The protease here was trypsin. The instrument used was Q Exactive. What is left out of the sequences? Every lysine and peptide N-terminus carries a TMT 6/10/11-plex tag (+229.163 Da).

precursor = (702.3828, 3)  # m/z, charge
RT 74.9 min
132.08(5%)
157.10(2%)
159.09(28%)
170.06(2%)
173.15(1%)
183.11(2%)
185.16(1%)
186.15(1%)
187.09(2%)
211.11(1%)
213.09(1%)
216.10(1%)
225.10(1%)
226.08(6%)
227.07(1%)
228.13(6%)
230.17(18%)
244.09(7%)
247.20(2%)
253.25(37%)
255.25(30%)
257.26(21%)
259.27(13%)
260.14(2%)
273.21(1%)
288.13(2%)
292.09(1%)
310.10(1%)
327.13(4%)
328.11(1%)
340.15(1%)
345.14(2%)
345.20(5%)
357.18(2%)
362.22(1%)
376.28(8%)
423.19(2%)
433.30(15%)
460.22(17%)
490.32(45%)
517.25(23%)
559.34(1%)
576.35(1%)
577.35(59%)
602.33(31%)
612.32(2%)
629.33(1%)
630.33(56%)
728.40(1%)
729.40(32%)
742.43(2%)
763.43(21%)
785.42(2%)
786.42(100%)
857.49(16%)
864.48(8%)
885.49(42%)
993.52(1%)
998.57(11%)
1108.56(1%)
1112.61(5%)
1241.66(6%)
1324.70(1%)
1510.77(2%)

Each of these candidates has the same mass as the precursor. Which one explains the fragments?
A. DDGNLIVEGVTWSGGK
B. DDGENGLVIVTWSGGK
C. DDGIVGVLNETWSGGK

DDGIVGVLNETWSGGK, candidate C.

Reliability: 0.99
Annotated peaks: 786.42: b6, 577.35: y4, 630.33: b4, 490.32: y3, 885.49: b7, 729.40: b5, 602.33: a4, 159.09: W immonium, 517.25: b3, 763.43: y5, 230.17: whole tag, 460.22: b2, 857.49: a7, 433.30: y2, 998.57: b8, 864.48: y6, 376.28: y1, 244.09: internal-NE, 228.13: internal-LN, 1241.66: b10, 226.08: internal-NE-H2O, 345.20: b1, 1112.61: b9, 327.13: internal-NET-H2O, 1510.77: b12-H2O, 260.14: internal-TW-CO, 357.18: internal-LNE, 612.32: b4-H2O, 345.14: internal-NET, 288.13: internal-TW, 157.10: internal-VG, 216.10: internal-NE-CO, 559.34: y4-H2O, 1324.70: b11-H2O, 993.52: y7